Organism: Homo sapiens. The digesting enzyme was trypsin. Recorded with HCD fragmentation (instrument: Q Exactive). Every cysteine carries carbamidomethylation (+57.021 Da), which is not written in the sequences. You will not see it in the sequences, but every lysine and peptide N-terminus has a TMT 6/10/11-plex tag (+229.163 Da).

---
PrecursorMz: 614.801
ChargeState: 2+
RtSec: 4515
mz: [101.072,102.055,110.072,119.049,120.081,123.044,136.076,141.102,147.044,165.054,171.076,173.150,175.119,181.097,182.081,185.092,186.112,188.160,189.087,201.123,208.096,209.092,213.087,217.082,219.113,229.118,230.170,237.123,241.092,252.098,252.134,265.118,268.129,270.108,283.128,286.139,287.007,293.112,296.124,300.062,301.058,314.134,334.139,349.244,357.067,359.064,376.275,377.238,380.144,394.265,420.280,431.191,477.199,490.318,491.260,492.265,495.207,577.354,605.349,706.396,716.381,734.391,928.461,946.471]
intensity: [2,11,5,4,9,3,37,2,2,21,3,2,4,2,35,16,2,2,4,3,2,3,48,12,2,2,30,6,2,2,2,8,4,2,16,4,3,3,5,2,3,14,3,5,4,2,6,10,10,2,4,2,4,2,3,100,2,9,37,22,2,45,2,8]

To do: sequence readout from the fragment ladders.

With a charge of 2+, the precursor at m/z 614.801 amounts to 1227.587 Da as a neutral molecule.

With water plus a proton (19.018) as the starting point, the y ladder from the C-terminus reads:
y1 182.081: +163.063 = Y
y2 283.128: +101.047 = T
y4 495.207: +212.079 = possibly D + P (order not shown)
Delta (MH+ - last y): 733.39 = a gap that this step does not resolve

b-ion series, N-terminus onward, starting at 1.007 (a proton):
b1 377.238: +376.231 = F with the terminal +229.16
b2 492.265: +115.027 = D
b3 605.349: +113.084 = L/I
b4 734.391: +129.042 = E
b6 946.471: +212.080 = possibly D + P (order not shown)
From the end of the b ladder to the whole peptide (MH+, less water): 264.11 = possibly T + Y (order not shown)

Sequence with mass gaps: FDLE[212.080 Da]TY. L is written for L/I.

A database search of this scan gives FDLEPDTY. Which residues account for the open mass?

Gap 212.080 -> PD (212.080)
Total: 1227.586 Da calculated, 1227.587 Da from the precursor.

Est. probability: 99%
Peak annotations: 182.081 is y1 | 283.128 is y2 | 495.207 is y4 | 377.238 is b1 | 492.265 is b2 | 605.349 is b3 | 734.391 is b4 | 946.471 is b6 | 265.118 is y2-H2O | 380.144 is y3-H2O | 477.199 is y4-H2O | 716.381 is b4-H2O | 928.461 is b6-H2O | 349.244 is a1 | 577.354 is a3 | 706.396 is a4 | 185.092 is PD-CO internal | 189.087 is DT-CO internal | 201.123 is DL-CO internal | 213.087 is PD internal | 217.082 is DT internal | 229.118 is DL internal | 296.124 is PDT-H2O internal | 314.134 is PDT internal | 102.055 is imm E | 120.081 is imm F | 136.076 is imm Y | 230.170 is intact tag